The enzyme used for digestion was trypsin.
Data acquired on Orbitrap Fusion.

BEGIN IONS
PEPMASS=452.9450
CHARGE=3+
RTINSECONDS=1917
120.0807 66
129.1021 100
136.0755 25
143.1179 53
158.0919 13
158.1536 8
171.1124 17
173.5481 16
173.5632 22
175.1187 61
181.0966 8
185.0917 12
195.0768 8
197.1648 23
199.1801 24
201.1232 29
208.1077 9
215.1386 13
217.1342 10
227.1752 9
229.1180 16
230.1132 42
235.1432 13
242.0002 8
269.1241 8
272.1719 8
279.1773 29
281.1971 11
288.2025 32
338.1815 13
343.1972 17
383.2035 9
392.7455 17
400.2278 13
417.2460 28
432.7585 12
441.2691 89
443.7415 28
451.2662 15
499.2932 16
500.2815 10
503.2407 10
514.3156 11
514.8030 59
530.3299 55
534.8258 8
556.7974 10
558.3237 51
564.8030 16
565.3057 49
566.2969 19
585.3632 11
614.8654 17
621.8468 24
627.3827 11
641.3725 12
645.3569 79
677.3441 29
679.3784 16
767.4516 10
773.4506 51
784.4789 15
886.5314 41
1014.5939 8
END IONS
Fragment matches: 175.1187 -> y1 +R; 417.2460 -> y3 +LE; 530.3299 -> y4 +L; 645.3569 -> y5 +D; 773.4506 -> y6 +K; 886.5314 -> y7 +L; 1014.5939 -> y8 +Q; 558.3237 -> y9 2+ +T; 614.8654 -> y10 2+ +I; 158.0919 -> y1-NH3; 343.1972 -> internal ITQ
Best candidate: KITQLKDLLER
Confidence: 0.99
Calculated monoisotopic mass: 1355.8136 Da
Precursor mass error: -0.4 ppm
Share of listed intensity explained: 27%